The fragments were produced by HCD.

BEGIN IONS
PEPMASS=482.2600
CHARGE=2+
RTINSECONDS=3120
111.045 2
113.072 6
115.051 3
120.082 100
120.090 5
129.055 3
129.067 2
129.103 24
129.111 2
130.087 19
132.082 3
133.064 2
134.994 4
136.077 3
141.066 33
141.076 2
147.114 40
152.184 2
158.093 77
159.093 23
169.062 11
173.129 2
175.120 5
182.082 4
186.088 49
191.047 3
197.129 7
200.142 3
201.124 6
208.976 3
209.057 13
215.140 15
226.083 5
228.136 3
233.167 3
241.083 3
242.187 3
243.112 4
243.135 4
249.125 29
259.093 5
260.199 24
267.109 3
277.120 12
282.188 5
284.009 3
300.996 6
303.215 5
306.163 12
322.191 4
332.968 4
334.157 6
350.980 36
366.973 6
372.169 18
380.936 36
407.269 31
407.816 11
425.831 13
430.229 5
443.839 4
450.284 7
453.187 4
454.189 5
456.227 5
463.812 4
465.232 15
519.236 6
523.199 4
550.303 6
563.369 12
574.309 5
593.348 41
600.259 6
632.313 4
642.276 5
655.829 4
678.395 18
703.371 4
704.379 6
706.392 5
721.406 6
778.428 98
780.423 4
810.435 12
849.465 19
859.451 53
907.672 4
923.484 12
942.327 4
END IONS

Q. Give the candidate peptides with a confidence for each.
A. NAGQWFLK - confident

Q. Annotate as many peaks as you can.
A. 120.082 Imm-F, 129.067 int(AG), 129.103 y1-H2O, 130.087 y1-NH3, 147.114 y1, 158.093 a2, 159.093 Imm-W, 169.062 b2-NH3, 186.088 b2, 226.083 b3-NH3, 242.187 y2-H2O, 243.112 b3, 260.199 y2, 306.163 int(WF-CO), 334.157 int(WF), 372.169 int(GQW), 407.269 y3, 519.236 int(GQWF), 593.348 y4, 704.379 y5-NH3, 721.406 y5, 778.428 y6, 849.465 y7

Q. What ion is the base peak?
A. Ion Imm-F is the peak at m/z 120.082: the immonium ion of phenylalanine.

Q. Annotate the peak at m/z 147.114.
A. m/z 147.114 = y1; the last residue (K), charge 1+.

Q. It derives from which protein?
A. Glycerophosphodiester phosphodiesterase domain-containing protein 5 (GDPD5, Q8WTR4), residues 309 to 316.